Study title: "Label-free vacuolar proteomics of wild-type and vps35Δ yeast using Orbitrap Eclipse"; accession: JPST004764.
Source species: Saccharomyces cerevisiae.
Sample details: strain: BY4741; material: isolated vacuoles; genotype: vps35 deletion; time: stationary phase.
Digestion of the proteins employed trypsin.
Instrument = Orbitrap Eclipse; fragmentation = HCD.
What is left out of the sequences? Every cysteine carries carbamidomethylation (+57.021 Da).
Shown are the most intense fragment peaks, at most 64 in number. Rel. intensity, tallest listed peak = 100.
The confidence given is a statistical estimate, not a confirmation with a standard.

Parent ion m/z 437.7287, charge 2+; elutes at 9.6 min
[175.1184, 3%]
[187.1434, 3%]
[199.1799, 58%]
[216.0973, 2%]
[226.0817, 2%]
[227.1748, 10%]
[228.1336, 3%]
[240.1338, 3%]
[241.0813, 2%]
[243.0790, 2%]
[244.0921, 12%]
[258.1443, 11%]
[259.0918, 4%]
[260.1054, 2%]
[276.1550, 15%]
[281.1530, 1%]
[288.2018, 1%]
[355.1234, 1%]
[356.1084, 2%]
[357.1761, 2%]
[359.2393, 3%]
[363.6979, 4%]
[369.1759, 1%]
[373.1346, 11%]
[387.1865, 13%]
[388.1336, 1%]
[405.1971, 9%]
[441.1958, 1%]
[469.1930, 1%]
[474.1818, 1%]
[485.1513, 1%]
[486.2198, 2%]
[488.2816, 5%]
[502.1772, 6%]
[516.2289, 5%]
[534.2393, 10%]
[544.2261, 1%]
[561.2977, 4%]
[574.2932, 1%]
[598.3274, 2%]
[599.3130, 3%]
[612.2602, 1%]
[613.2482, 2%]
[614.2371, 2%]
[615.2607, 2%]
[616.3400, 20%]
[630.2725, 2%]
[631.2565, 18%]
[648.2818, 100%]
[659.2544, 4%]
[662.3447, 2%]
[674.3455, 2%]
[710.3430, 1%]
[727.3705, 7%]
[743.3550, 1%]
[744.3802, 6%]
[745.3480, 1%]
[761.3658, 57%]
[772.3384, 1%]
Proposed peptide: LLNEEEK
Probability correct: 0.99
Also possible: n/a
Mods: none | Monoisotopic mass: 873.4444 Da | Error: -1.7 ppm | Share of listed intensity explained: 78% | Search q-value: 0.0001 | Protein: Putative Xaa-Pro aminopeptidase FRA1 (FRA1, Q07825) | Location: 708-714 | Protein's organism: Saccharomyces cerevisiae | Neutral mass: 873.443 Da | Stretches of unproven order: E6-K7
Ion assignments: 648.2818: y5; 199.1799: a2; 761.3658: y6; 631.2565: y5-NH3; 276.1550: y2; 387.1865: y3-H2O; 244.0921: internal NE; 373.1346: internal NEE; 258.1443: y2-H2O; 534.2393: y4; 227.1748: b2; 405.1971: y3; 502.1772: internal NEEE; 516.2289: y4-H2O; 259.0918: internal EE; 228.1336: internal LN; 630.2725: y5-H2O; 357.1761: internal LNE; 216.0973: internal NE-CO; 486.2198: internal LNEE; 226.0817: internal NE-H2O; 241.0813: internal EE-H2O; 743.3550: y6-H2O; 355.1234: internal NEE-H2O; 388.1336: internal EEE